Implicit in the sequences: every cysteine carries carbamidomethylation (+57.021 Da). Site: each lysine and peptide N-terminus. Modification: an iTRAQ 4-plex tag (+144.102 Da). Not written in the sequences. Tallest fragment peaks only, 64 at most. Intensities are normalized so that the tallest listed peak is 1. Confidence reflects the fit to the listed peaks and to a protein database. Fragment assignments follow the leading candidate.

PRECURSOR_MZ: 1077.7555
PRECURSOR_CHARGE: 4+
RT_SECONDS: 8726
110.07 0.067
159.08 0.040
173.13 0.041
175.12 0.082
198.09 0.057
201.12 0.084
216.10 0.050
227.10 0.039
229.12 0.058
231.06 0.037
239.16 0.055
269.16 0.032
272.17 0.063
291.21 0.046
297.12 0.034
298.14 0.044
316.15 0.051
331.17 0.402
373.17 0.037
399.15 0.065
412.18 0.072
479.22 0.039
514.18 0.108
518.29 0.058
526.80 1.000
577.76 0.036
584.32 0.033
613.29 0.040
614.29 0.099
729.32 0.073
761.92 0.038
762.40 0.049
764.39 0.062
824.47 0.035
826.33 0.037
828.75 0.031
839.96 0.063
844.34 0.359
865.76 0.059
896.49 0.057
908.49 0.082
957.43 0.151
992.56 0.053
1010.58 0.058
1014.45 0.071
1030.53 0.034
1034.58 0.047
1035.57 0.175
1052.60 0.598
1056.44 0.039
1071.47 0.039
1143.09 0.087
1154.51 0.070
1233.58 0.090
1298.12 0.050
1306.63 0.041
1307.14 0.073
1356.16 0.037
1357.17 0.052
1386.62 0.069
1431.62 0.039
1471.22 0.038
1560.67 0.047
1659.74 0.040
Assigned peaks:
175.12	y1
272.17	y2
1052.60	y9
526.80	y9(2+)
584.32	y10(2+)
761.92	y13(2+)
839.96	y15(2+)
908.49	y16(2+)
1143.09	y20(2+)
762.40	y20(3+)
331.17	b2
614.29	b5
729.32	b6
844.34	b7
957.43	b8
1014.45	b9
1071.47	b10
1386.62	b13
824.47	y7-NH3
1034.58	y9-H2O
1035.57	y9-NH3
518.29	y9-NH3(2+)
1306.63	y23-H3PO4(2+)
1356.16	y24-H3PO4(2+)
826.33	b7-H2O
1154.51	b11-H2O
159.08	int GT
173.13	int TV-CO
198.09	int GGT-H2O
201.12	int TV
216.10	int GGT
227.10	int EP
229.12	int DL
231.06	int DD
298.14	int TVD-H2O
316.15	int TVD
373.17	int GTVD
399.15	int DPGE
514.18	int PGEDD
110.07	imm(H)
1307.14	y23-H3PO4(2+)+i
Sequences that fit: {"ADPGEDDLGGTVDIVES(ph)EPENEHGVELLDPNNSIRVPR": "favoured", "ADPGEDDLGGT(ph)VDIVESEPENEHGVELLDPNNSIRVPR": "outside chance"}
Same sequence; the site is what is uncertain.
Source protein: Zinc finger X-chromosomal protein (Zfx, P17012); Protein positions: 253-290; Species: Mus musculus

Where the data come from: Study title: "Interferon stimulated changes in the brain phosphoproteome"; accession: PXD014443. The sample material stems from Mus musculus. Urea/thiourea lysis, reduction/alkylation, trypsin digestion, 4-plex iTRAQ labelling, phosphopeptide enrichment into single, multi and non-phosphorylated pools, offline HILIC fractionation (10 fractions), DDA on Q Exactive Plus. The proteins had been digested by trypsin.